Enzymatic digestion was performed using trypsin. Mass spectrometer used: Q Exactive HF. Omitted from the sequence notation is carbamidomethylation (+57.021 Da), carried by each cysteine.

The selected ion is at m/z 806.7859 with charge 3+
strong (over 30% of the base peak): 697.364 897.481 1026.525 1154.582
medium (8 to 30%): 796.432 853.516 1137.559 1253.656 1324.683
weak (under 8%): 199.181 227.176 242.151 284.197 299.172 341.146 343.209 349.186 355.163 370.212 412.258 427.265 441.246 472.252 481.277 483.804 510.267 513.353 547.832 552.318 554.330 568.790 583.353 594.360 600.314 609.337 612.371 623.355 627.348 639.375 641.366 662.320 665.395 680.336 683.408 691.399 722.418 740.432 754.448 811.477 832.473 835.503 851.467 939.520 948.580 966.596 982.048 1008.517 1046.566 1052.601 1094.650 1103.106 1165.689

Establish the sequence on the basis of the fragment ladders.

Neutral precursor mass: 2417.336 Da, from m/z 806.7859 at charge 3+.

From the C-terminus, the y series, with water plus one proton (19.018) as its origin:
y ion 343.209: +324.191 = a gap of unknown composition
y ion 472.252: +129.043 = E
y ion 600.314: +128.062 = Q
y ion 697.364: +97.050 = P
y ion 796.432: +99.068 = V
y ion 897.481: +101.049 = T
y ion 1026.525: +129.044 = E
y ion 1154.582: +128.057 = Q
y ion 1253.656: +99.074 = V
y ion 1324.683: +71.027 = A
MH+ exceeds the last y ion by 1093.66, corresponding to a gap of unknown composition

Here is the b series, read from the N-terminus and starting from a proton (1.007):
b2 227.176: +226.169 = possibly L/I + L/I
b3 284.197: +57.021 = G
b ion 412.258: +128.061 = a gap that may be Q, or A + G (this step gives no order)
b ion 554.330: +142.072 = possibly A + A
b ion 641.366: +87.036 = S
b ion 754.448: +113.082 = L/I
b ion 853.516: +99.068 = V
b ion 966.596: +113.080 = L/I
b ion 1094.650: +128.054 = Q
b ion 1165.689: +71.039 = A

Result: [gap 226.169]G[gap 128.061][gap 142.072]SLVLQAVQETVPQE[gap 324.191], incomplete where a mass is shown. Leu and Ile weigh the same, so both are written L.

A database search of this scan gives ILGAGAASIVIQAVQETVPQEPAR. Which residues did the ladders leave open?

226.169 = IL (calculated 226.168)
128.061 = AG (calculated 128.059)
142.072 = AA (calculated 142.074)
324.191 = PAR (calculated 324.191)
Calculated mass 2417.328 Da; observed 2417.336 Da.

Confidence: 99%
Fragment matches:
343.209: y3
472.252: y4
600.314: y5
697.364: y6
349.186: y6++
796.432: y7
897.481: y8
1026.525: y9
1154.582: y10
1253.656: y11
1324.683: y12
227.176: b2
284.197: b3
412.258: b5
554.330: b7
641.366: b8
754.448: b9
853.516: b10
966.596: b11
1094.650: b12
1165.689: b13
680.336: y6-NH3
1008.517: y9-H2O
1137.559: y10-NH3
568.790: y10-H2O++
623.355: b8-H2O
835.503: b10-H2O
199.181: a2
242.151: int(IQ)
299.172: int(QAV)
355.163: int(PQE)